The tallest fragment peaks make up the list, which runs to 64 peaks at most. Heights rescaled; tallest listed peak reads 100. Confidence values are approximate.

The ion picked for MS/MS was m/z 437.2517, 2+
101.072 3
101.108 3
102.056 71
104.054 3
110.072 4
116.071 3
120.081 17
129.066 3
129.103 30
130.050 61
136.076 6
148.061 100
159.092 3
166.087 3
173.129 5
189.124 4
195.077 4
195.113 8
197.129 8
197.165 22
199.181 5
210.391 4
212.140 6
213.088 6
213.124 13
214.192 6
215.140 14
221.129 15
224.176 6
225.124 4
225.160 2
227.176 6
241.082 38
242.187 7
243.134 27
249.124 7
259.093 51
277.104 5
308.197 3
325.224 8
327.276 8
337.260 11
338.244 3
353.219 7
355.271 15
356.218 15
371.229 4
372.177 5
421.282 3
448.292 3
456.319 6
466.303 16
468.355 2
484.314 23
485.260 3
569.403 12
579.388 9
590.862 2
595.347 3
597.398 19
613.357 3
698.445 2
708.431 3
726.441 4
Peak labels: 148.06: y1+, 277.10: y2+, 242.19: b2+, 355.27: b3+, 484.31: b4+, 597.40: b5+, 726.44: b6+, 130.05: y1-H2O+, 259.09: y2-H2O+, 372.18: y3-H2O+, 224.18: b2-H2O+, 225.16: b2-NH3+, 337.26: b3-H2O+, 338.24: b3-NH3+, 466.30: b4-H2O+, 579.39: b5-H2O+, 708.43: b6-H2O+, 101.11: a1+, 214.19: a2+, 327.28: a3+, 456.32: a4+, 569.40: a5+, 698.45: a6+, 199.18: int(LI-CO), 215.14: int(IE-CO), 225.12: int(IE-H2O), 227.18: int(LI), 243.13: int(IE), 356.22: int(LIE), 485.26: int(IEIE), 102.06: immonium E
Best match: KLIEIEE
How sure: tentative, 50%
Competing matches: KILELEE [tentative, 50%]
Measured neutral mass: 872.489 Da

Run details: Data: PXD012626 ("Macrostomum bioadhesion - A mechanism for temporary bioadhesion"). The sample comes from Macrostomum lignano. Experimental condition: strain: DV1; material: tail tissue; extract: deglycosylated. For digestion, Lys-N was used. Instrument and fragmentation method: Q Exactive, HCD.